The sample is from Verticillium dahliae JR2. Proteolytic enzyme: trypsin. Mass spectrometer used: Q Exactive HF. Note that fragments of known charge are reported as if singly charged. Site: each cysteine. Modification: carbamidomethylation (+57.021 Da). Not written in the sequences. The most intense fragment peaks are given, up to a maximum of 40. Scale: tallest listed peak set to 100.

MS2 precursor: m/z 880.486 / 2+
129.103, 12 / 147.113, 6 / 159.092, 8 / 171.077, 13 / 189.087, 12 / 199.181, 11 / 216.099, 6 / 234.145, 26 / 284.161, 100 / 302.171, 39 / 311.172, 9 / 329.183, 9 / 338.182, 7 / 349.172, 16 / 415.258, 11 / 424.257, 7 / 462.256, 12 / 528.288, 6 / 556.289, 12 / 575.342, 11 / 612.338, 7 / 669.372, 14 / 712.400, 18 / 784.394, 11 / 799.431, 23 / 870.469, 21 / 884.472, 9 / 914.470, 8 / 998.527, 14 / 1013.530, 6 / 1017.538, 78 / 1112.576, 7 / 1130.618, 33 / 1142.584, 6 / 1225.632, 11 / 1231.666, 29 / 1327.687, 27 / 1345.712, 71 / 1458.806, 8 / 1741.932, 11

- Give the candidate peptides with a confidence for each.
  STLINTIFASHLIDSK
Estimated probability: 99%

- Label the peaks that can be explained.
  y1+ 147.113
y2+ 234.145
y3+ 349.172
y4+ 462.256
y5+ 575.342
y6+ 712.400
y7+ 799.431
y8+ 870.469
y9+ 1017.538
y10+ 1130.618
y11+ 1231.666
y12+ 1345.712
y13+ 1458.806
b2+ 189.087
b3+ 302.171
b4+ 415.258
y1-H2O+ 129.103
b2-H2O+ 171.077
b3-H2O+ 284.161
b6-H2O+ 612.338
NT internal 216.099
INT-H2O internal 311.172
INT internal 329.183
SHL internal 338.182

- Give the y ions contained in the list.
  y1, y2, y3, y4, y5, y6, y7, y8, y9, y10, y11, y12 and y13.

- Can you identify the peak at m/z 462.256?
  The ion observed at m/z 462.256 is y4+. It represents the last 4 residues (IDSK), charge 1+.